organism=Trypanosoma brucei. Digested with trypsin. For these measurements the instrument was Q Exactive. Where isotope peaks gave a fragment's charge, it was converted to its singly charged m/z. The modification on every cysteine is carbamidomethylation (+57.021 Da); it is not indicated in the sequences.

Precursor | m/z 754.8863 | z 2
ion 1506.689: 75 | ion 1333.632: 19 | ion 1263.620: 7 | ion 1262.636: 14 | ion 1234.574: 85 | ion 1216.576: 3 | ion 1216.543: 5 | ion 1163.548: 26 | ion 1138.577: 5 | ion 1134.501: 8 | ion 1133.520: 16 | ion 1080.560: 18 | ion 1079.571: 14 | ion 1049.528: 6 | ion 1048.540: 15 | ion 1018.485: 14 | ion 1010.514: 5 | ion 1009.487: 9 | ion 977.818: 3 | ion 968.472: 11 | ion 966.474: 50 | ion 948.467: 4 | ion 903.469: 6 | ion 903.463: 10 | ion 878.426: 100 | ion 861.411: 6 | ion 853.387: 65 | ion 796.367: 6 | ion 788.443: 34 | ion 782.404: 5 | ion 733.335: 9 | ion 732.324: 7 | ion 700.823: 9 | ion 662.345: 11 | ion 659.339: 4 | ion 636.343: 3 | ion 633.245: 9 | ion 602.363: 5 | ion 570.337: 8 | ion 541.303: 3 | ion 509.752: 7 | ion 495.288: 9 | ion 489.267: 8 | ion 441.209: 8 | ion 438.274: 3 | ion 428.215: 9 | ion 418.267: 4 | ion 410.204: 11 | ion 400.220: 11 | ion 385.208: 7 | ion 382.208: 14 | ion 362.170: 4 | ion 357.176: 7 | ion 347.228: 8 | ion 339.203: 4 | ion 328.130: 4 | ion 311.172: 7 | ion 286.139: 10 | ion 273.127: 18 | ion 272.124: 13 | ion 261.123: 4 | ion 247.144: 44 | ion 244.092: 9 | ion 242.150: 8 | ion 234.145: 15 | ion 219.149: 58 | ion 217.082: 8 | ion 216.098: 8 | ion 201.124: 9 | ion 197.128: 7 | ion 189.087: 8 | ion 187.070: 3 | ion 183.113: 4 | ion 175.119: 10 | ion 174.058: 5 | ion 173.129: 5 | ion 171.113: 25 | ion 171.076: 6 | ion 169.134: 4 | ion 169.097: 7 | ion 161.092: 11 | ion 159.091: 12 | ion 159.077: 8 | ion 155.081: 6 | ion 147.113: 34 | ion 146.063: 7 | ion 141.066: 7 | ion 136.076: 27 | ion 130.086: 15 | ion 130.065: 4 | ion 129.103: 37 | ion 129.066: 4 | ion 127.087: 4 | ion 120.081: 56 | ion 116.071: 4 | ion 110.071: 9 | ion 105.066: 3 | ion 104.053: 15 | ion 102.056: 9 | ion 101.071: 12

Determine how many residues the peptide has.
13 residues long.

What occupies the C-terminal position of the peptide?
Lysine (K)

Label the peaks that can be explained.
- y1, 147.113
- y4, 489.267
- y7, 878.426
- y9, 1048.540
- y11, 1262.636
- b2, 247.144
- y1-H2O, 129.103
- y1-NH3, 130.086
- a2, 219.149
- internal VDG, 272.124
- internal DGL, 286.139
- internal FVD, 362.170
- internal VDGL, 385.208
- internal PYENEV, 732.324
- E immonium, 102.056
- F immonium, 120.081
- Y immonium, 136.076

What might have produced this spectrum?
#1 VFVDGLPYENEVK | secure, 99%

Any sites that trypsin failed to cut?
Zero missed sites.

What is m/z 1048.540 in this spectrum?
m/z 1048.540 is identified as y9, representing the last 9 residues (GLPYENEVK), charge 1+.

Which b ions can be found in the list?
b2.

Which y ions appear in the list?
y1, y4, y7, y9 and y11.